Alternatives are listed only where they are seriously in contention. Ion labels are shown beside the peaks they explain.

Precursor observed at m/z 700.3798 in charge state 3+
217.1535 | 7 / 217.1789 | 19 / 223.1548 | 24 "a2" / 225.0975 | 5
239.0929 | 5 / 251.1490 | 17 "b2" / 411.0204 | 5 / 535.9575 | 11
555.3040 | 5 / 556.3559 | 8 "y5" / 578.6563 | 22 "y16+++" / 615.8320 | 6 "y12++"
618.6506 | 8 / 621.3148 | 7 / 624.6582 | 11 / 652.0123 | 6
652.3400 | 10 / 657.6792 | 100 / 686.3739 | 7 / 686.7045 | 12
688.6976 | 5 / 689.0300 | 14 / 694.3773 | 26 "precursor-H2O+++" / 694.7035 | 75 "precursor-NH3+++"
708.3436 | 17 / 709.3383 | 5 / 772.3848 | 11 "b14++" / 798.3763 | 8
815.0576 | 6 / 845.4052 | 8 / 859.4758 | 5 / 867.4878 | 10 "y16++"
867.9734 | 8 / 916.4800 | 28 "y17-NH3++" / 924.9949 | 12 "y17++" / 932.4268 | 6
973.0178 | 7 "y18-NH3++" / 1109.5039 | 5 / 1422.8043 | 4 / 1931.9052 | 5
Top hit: HIDFSLRSPYGGGRPGRVK
Match confidence: toss-up
Runners-up: none
Neutral mass: 2098.118 Da

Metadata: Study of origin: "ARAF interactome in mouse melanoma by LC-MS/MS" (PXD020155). Sample origin: Mus musculus. Conditions of this sample: strain: NRAS-mutated mouse melanoma cells; material: cultured melanoma cells; medium: HAM F-12 with 10% fetal bovine serum; extract: anti-ARAF immunoprecipitation, on-bead tryptic digest. Digestion enzyme: trypsin. Spectra from Q Exactive HF-X, fragmentation method HCD.